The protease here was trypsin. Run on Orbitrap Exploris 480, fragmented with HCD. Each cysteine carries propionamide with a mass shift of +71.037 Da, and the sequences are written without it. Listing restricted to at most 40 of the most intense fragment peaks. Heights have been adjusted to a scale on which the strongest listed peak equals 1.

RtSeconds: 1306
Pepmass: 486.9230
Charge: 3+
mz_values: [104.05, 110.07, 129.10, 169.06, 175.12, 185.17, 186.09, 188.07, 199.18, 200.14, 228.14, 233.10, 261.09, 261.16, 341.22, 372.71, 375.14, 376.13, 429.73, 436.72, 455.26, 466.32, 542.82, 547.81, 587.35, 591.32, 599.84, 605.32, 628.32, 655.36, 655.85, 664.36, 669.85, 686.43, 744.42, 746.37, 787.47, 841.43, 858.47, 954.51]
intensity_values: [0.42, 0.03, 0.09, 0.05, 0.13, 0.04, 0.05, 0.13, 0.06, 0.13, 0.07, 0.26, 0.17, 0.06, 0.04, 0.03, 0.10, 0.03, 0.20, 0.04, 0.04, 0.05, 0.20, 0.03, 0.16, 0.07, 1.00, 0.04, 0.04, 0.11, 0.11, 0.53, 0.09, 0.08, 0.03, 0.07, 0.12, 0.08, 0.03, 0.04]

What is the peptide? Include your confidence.
MENIINVENARR
Reliability: high, 99%
Not ruled out: none

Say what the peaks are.
175.12 [y1 +R], 744.42 [y6], 372.71 [y6^2], 858.47 [y7 +N], 429.73 [y7^2], 542.82 [y9^2 +II], 599.84 [y10^2 +N], 664.36 [y11^2 +E], 261.09 [b2 +ME], 375.14 [b3 +N], 628.32 [y5-NH3], 841.43 [y7-NH3], 954.51 [y8-NH3], 591.32 [y10-NH3^2], 655.36 [y11-H2O^2], 655.85 [y11-NH3^2], 233.10 [a2], 186.09 [internal NA], 200.14 [internal NI-CO], 228.14 [internal NI], 341.22 [internal NII], 104.05 [M immonium]

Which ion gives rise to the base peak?
The m/z 599.84 peak is y10^2, meaning the last 10 residues (NIINVENARR), charge 2+.